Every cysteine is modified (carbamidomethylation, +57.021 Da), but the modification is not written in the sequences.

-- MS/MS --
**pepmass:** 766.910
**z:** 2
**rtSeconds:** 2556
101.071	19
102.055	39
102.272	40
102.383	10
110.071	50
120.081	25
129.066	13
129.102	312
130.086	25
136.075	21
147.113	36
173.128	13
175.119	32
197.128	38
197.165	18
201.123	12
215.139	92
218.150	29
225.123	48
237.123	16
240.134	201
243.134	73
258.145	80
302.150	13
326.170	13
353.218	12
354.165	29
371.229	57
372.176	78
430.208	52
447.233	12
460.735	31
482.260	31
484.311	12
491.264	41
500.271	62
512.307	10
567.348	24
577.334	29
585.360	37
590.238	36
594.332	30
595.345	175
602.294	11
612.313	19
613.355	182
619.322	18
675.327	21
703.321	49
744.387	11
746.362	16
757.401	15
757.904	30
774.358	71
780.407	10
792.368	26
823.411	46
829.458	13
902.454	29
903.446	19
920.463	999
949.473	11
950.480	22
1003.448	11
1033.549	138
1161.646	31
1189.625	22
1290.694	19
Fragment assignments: imm(Q) 101.071; a1 102.055; imm(F) 120.081; y1-H2O 129.102; y1-NH3 130.086; y1 147.113; y2-NH3 201.123; a2 215.139; y2 218.150; b2-H2O 225.123; internal EK-H2O 240.134; b2 243.134; internal EK 258.145; internal PGF 302.150; internal LEK-H2O 353.218; b3-H2O 354.165; internal LEK 371.229; b3 372.176; internal PGFQ 430.208; y8^2 460.735; b4-H2O 482.260; internal LEKI 484.311; y4 491.264; b4 500.271; a5 585.360; internal PGFQC 590.238; b5-H2O 595.345; y5-NH3 602.294; b5 613.355; y5 619.322; internal PGFQCL 703.321; precursor-H2O^2 757.904; y7 823.411; y8-NH3 903.446; y8 920.463; y9 1033.549; y10 1161.646; y11 1290.694
Peptide call: ELEKIPGFQCLAK
Conf.: 99%
Mods: only the fixed ones | Molecular formula: C69H113N17O20S | Explained intensity: 83% | Protein match: Serine hydrolase RBBP9 (RBBP9, O75884) | Species: Homo sapiens | Precursor neutral mass: 1531.805 Da | Order not shown by the fragments: E1-L2, G7-F8, C10-L11

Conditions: The material is from Homo sapiens. The sample: material: right atrium biopsy; clinical group: mitral valve regurgitation; fraction: 2. Protease used: trypsin. The instrument in this experiment was Q Exactive; ions were fragmented by HCD.